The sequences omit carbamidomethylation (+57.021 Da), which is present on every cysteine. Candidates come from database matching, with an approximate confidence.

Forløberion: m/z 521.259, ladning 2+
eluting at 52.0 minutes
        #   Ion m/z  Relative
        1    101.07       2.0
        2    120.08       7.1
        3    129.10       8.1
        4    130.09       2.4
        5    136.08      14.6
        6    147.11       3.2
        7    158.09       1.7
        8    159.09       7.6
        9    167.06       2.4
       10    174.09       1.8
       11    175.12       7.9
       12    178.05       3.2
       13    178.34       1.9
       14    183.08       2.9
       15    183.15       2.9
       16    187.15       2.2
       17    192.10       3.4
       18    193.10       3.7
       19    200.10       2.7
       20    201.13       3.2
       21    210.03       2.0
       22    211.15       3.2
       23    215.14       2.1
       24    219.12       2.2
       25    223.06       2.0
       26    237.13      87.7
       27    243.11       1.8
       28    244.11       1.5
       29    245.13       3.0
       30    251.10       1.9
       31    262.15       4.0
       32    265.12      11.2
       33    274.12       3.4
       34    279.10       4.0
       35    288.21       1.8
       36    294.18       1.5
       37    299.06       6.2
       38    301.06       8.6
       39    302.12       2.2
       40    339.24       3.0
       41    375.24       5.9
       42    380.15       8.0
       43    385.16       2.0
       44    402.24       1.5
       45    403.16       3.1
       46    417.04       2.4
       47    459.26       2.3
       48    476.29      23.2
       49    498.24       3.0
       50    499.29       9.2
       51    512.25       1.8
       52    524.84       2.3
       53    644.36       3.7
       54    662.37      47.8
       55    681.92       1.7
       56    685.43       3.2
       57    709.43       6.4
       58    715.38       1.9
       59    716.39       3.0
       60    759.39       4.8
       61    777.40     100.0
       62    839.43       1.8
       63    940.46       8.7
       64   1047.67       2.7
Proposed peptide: TYDWTISR
Confidence: 99%
PTMs: none | Molecular formula: C47H68N12O15 | Theoretical neutral mass: 1040.4927 Da | Backbone bonds with an ion: 7 of 7 | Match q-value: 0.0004
Assignments: 136.08 [Y immonium], 158.09 [y(1)-NH3], 159.09 [W immonium], 175.12 [y(1)], 187.15 [TI-CO internal], 201.13 [IS internal], 215.14 [TI internal], 237.13 [a(2)], 245.13 [y(2)-NH3], 251.10 [YD-CO internal], 262.15 [y(2)], 265.12 [b(2)], 274.12 [DW-CO internal], 279.10 [YD internal], 302.12 [DW internal], 375.24 [y(3)], 380.15 [b(3)], 385.16 [DWT-H2O internal], 403.16 [DWT internal], 459.26 [y(4)-NH3], 476.29 [y(4)], 512.25 [precursor-H2O++], 644.36 [y(5)-H2O], 662.37 [y(5)], 759.39 [y(6)-H2O], 777.40 [y(6)], 940.46 [y(7)]
Probable second peptide in the scan: AQGWAPLKPLPPSAK (3+, m/z 520.97): 147.11 [y(1)], 200.10 [b(2)], 402.24 [y(4)], 499.29 [y(5)], 709.43 [y(7)], 1047.67 [y(10)]

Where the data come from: enzyme=trypsin. How were the spectra acquired? On Orbitrap Fusion Lumos, using HCD.